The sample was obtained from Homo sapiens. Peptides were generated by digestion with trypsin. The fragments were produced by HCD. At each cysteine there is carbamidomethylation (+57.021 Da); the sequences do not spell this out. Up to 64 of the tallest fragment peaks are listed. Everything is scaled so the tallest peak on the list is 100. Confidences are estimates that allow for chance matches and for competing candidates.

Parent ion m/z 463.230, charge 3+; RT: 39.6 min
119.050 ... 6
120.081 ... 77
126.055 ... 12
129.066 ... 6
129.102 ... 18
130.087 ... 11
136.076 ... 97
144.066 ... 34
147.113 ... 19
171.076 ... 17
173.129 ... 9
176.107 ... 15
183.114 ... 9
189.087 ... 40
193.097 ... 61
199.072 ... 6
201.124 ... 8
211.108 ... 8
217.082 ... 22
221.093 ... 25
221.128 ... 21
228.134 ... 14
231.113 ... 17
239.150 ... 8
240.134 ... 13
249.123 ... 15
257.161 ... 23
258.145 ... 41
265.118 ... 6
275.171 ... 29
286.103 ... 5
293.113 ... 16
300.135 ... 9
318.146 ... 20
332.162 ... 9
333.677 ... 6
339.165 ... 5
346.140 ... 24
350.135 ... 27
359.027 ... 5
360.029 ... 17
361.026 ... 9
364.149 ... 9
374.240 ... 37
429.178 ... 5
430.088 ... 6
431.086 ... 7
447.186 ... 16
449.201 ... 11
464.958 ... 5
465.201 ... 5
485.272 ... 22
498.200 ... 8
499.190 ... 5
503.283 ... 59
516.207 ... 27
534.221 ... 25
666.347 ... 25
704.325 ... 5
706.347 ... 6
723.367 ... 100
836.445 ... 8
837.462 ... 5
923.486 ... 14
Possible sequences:
1) DTFTSLGYEVQK	0.99
Modifications: none
Protein: CASP8 and FADD-like apoptosis regulator (CFLAR, O15519)
Taxon: Homo sapiens
Labelled peaks: 120.081 = imm. F, 129.102 = y1-H2O, 130.087 = y1-NH3, 136.076 = imm. Y, 147.113 = y1, 173.129 = internal SL-CO, 183.114 = internal SL-H2O, 189.087 = a2, 193.097 = internal GY-CO, 199.072 = b2-H2O, 201.124 = internal SL, 217.082 = b2, 221.093 = internal GY, 221.128 = internal TF-CO, 228.134 = internal VQ, 231.113 = internal TF-H2O, 249.123 = internal TF, 257.161 = y2-H2O, 258.145 = y2-NH3, 265.118 = internal YE-CO, 275.171 = y2, 293.113 = internal YE, 333.677 = y5++, 346.140 = b3-H2O, 350.135 = internal GYE, 364.149 = b3, 374.240 = y3, 447.186 = b4-H2O, 449.201 = internal GYEV, 465.201 = b4, 485.272 = y4-H2O, 503.283 = y4, 534.221 = b5-H2O, 666.347 = y5, 704.325 = b7-H2O, 706.347 = y6-NH3, 723.367 = y6, 836.445 = y7, 923.486 = y8